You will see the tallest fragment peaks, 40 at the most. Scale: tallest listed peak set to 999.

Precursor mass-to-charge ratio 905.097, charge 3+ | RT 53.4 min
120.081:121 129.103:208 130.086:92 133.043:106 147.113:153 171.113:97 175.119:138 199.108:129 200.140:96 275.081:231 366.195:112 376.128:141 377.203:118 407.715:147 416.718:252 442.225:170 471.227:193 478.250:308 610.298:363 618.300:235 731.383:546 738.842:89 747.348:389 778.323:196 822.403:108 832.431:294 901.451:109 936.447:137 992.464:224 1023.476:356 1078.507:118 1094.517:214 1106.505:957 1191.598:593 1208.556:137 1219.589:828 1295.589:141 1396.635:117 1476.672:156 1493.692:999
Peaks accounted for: 120.081: imm. F, 129.103: y1-H2O, 130.086: y1-NH3, 133.043: imm. C(cam), 147.113: y1, 171.113: internal PT-CO, 199.108: internal PT, 275.081: internal C[+57.0215]N, 366.195: b6 2+, 376.128: internal TC[+57.0215]N, 377.203: y3, 407.715: b7-H2O 2+, 416.718: b7 2+, 471.227: b4, 478.250: y4, 610.298: b10 2+, 618.300: b5, 731.383: b6, 738.842: y14-NH3 2+, 747.348: y14 2+, 822.403: y7, 832.431: b7, 936.447: y8, 992.464: b8, 1023.476: y9, 1078.507: a9, 1094.517: y10, 1106.505: b9, 1191.598: a10, 1208.556: y11, 1219.589: b10, 1295.589: y12, 1396.635: y13, 1476.672: y14-NH3, 1493.692: y14
Best match: RNAEFLTC[+57.0215]NIPTSNASNNMVTTEK via the M+1 peak (90%)
Share of listed intensity explained: 93%
Backbone bonds with an ion: 17 of 23
Protein: Double-stranded RNA-specific adenosine deaminase (ADAR, P55265)
Observed mass: 2712.269 Da (M+1 peak)
Stretches of unproven order: R1-E4, N18-V20, T22-E23

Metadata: Source species: Homo sapiens. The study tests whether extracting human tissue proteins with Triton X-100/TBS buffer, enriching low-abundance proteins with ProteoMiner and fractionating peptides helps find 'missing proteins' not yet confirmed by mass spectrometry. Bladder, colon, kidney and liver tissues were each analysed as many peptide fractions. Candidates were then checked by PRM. Experimental condition: material: kidney tissue; method: LC-MS/MS, Q Exactive HF. Cleavage enzyme: trypsin. Fragmentation used: HCD.